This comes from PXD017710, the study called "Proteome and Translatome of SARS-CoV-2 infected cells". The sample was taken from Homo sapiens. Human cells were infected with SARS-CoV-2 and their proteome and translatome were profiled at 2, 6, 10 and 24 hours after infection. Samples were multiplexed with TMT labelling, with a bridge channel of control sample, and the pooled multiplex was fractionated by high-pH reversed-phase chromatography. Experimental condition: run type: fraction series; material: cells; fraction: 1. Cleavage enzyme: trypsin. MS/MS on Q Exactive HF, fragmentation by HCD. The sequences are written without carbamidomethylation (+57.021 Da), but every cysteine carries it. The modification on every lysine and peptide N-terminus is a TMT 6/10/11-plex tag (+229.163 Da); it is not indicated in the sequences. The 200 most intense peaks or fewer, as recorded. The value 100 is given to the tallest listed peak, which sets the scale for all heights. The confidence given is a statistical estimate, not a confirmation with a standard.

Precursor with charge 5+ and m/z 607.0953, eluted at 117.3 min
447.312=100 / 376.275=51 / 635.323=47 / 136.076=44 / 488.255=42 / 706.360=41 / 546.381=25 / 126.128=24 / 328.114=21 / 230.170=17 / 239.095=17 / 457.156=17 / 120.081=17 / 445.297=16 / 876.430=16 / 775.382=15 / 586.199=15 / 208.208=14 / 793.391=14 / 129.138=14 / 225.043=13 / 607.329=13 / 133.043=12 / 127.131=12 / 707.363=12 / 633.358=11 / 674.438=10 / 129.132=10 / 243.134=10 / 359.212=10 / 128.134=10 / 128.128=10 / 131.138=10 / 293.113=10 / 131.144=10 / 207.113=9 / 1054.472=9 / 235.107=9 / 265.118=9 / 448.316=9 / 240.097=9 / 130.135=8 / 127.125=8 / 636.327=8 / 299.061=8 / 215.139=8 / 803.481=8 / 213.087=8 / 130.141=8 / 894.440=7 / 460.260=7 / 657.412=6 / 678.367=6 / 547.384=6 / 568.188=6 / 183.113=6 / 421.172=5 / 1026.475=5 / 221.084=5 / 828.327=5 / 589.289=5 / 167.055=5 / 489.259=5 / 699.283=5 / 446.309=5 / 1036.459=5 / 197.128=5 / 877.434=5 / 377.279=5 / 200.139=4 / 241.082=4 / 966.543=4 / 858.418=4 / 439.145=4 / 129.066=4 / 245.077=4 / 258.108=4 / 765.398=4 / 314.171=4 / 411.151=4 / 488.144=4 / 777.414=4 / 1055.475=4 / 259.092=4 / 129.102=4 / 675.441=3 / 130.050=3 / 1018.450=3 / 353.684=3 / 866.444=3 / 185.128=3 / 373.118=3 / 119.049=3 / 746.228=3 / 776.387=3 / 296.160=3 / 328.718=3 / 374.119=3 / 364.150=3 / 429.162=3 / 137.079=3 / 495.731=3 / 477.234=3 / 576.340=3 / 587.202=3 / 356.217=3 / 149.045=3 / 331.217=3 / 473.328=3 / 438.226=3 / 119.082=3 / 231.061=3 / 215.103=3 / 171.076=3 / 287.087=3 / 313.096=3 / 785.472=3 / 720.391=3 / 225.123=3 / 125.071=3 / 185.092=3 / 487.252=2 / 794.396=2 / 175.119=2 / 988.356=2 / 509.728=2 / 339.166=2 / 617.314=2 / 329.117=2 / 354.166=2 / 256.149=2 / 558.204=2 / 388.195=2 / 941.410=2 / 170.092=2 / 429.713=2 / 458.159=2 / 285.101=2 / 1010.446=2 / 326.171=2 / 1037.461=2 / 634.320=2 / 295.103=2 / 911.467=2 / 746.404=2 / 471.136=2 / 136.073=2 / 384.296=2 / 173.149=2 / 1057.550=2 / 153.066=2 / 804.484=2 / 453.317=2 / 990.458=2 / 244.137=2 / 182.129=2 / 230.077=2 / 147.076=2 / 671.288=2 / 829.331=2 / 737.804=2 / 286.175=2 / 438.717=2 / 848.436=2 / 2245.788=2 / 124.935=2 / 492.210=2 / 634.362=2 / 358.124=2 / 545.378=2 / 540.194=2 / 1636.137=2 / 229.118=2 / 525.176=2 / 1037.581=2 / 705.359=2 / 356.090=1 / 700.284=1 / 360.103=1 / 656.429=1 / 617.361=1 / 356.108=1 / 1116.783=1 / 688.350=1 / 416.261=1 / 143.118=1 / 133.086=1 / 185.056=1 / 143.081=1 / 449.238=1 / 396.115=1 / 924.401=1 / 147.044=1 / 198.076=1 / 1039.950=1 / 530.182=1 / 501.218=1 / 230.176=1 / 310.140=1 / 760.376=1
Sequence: EEFASTCPDDEEIELAYEQVAK
Assignment confidence: 99%
Runners-up: none
Modifications: only the fixed ones
Formula: C126[13C]8H205N27[15N]2O48S
Mass error: -0.7 ppm
Matched intensity: 74%
Bonds covered: 14 of 21
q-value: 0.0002
Protein match: Chloride intracellular channel protein 1 (CLIC1, O00299)
Position in protein: 217-238
Residues the ladder does not order: P8-L15
Ion assignments:
mz,ion
120.08,immonium F
126.13,tag reporter
127.13,tag reporter
127.13,tag reporter
128.13,tag reporter
128.13,tag reporter
129.13,tag reporter
129.14,tag reporter
130.14,tag reporter
130.14,tag reporter
131.14,tag reporter
131.14,tag reporter
133.04,immonium C(cam)
136.08,immonium Y
137.08,immonium Y 13C
185.09,internal PD-28
185.13,internal LA
207.11,internal AY-28
213.09,internal PD
215.14,internal EI-28
225.12,internal EI-18
230.17,tag ion
231.06,internal DD
235.11,internal AY
240.10,internal EQ-18
241.08,internal EE-18
243.13,internal EI
244.14,internal EI 13C
245.08,internal DE
258.11,internal EQ
259.09,internal EE
265.12,internal YE-28
293.11,internal YE
296.16,internal ELA-18
314.17,internal ELA
328.11,internal PDD
329.12,internal PDD 13C
331.22,a1
356.11,internal DEE-18
356.22,internal IEL
359.21,b1
360.10,internal DDE
364.15,internal AYE
373.12,internal CPD
374.12,internal DEE
376.28,y1
377.28,y1 13C
421.17,internal YEQ
447.31,y2
448.32,y2 13C
457.16,internal PDDE
458.16,internal PDDE 13C
460.26,a2
477.23,internal ELAY
488.14,internal CPDD
488.26,b2
489.26,b2 13C
492.21,internal AYEQ
501.22,internal EEIE
546.38,y3
547.38,y3 13C
586.20,internal PDDEE
587.20,internal PDDEE 13C
617.31,b3-18
635.32,b3
636.33,b3 13C
656.43,y4-18
657.41,y4-17
674.44,y4
675.44,y4 13C
678.37,a4
688.35,b4-18
699.28,internal PDDEEI
700.28,internal PDDEEI 13C
706.36,b4
707.36,b4 13C
765.40,a5
775.38,b5-18
776.39,b5-18 13C
785.47,y5-18
793.39,b5
794.40,b5 13C
803.48,y5
804.48,y5 13C
866.44,a6
876.43,b6-18
877.43,b6-18 13C
894.44,b6
966.54,y6
1026.48,a7
1036.46,b7-18
1037.46,b7-18 13C
1037.58,y7
1054.47,b7
1055.48,b7 13C